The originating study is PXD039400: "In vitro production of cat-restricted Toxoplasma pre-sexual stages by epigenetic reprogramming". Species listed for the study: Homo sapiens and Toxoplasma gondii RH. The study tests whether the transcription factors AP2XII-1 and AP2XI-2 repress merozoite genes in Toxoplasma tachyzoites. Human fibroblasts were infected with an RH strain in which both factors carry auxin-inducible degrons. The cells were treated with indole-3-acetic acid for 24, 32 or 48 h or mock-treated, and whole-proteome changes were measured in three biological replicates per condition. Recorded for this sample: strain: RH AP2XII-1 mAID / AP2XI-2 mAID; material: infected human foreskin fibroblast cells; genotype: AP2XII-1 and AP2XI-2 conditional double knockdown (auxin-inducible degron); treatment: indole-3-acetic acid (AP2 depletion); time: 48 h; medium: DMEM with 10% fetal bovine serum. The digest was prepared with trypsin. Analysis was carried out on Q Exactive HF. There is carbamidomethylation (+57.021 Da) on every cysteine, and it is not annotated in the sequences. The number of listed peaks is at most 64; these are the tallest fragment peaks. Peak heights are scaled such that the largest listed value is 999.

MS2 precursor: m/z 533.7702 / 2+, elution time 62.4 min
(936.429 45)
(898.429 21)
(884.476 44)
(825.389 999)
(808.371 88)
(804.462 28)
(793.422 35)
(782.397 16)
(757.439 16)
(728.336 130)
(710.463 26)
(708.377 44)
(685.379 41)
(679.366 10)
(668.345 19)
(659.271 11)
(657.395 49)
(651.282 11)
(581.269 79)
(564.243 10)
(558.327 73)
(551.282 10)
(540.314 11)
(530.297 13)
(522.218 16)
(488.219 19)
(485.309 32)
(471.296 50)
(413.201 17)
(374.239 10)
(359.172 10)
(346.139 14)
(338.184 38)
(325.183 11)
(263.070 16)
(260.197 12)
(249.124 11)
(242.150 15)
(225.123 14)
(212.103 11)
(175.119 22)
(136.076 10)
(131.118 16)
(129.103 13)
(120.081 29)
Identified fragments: 260.197 y2 | 374.239 y3 | 471.296 y4 | 558.327 y5 | 657.395 y6 | 804.462 y7 | 263.070 b2 | 129.103 y1-H2O | 540.314 y5-H2O | 346.139 b3-CH4SO | 120.081 immonium F
Hits:
#1 M[+15.9949]DFVSPNLK (confidence 90%)
#2 LQPFNEYR (confidence 5%)
More than one sequence is compatible with the scan.
Modifications: oxidation on M1
Formula: C47H75N11O15S
Monoisotopic mass: 1065.5165 Da
Share of listed intensity explained: 14%
Bond coverage: 6 of 8
Protein's organism: Toxoplasma gondii
Measured neutral mass: 1065.526 Da
Order not fixed by the main ion series: M1-D2, L8-K9